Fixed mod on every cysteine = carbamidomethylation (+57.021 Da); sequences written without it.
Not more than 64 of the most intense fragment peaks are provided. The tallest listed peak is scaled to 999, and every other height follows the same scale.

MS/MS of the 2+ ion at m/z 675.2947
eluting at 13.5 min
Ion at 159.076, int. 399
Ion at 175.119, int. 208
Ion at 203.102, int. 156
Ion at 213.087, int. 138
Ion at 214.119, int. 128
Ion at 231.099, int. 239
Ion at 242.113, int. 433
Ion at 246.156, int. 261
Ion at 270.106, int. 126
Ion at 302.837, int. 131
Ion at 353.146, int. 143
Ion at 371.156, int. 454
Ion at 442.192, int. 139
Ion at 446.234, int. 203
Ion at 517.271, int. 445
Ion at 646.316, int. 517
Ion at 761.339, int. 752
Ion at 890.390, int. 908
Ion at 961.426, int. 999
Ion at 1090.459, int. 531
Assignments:
159.076	b2
175.119	y1
203.102	int TE-CO
213.087	int TE-H2O
231.099	int TE
242.113	b3-H2O
246.156	y2
371.156	b4-H2O
442.192	b5-H2O
446.234	y4
517.271	y5
646.316	y6
761.339	y7
890.390	y8
961.426	y9
1090.459	y10
Match: TGTEAEDEAAEAR
Assignment confidence: very high
PTMs: none; Calculated mass: 1348.5743 Da; From protein: Uncharacterized protein (Pden_0427, A1AZ47); Location: 303-315; Neutral mass: 1348.575 Da; Stretches of unproven order: T1-G2, A10-E11

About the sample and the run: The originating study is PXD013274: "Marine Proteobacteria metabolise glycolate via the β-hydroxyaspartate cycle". Sample: Paracoccus denitrificans PD1222. The sample: strain: PD1222; material: cells; time: mid-exponential phase; extract: SDS lysate, tryptic peptides (SP3). For digestion, trypsin was used. Acquisition instrument: Q Exactive.